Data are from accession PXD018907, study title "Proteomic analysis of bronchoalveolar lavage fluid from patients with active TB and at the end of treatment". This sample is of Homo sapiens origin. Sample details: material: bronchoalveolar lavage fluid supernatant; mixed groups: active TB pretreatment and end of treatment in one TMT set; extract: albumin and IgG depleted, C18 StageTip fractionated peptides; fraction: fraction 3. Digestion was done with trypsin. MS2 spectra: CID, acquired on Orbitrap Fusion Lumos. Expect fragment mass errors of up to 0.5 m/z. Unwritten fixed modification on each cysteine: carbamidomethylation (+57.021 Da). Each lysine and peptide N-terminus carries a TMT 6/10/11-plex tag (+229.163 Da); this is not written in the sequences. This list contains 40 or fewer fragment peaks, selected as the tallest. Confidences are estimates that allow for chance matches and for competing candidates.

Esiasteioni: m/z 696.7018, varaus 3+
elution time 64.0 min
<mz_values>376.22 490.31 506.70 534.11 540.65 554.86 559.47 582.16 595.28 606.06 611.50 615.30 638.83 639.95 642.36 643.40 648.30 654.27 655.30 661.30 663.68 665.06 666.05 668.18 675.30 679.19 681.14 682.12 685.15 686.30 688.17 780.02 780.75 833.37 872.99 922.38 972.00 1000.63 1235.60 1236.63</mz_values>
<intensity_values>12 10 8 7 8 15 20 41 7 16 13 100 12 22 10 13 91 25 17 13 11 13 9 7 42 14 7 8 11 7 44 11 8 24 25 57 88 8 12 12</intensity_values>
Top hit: AESHPEVSIEHLGQVVQ
Probability: 0.99
PTMs: only the fixed ones
Chemical formula: C88[13C]4H147N24[15N]O30
Precursor mass error: -0.7 ppm
Explained intensity: 52%
Bonds covered: 9 of 16
From protein: Mucin-5AC (MUC5AC, P98088)
Taxon: Homo sapiens
Precursor neutral mass: 2087.084 Da
Cleavage: one end was not made by the enzyme
Assignments: 615.30 (b(15)^3); 648.30 (b(16)^3); 972.00 (b(16)^2); 922.38 (b(15)^2); 582.16 (b(14)^3); 654.27 (b(4)); 643.40 (y(6)); 376.22 (b(5)^2); 780.02 (b(12)^2); 490.31 (b(7)^2); 534.11 (b(8)^2)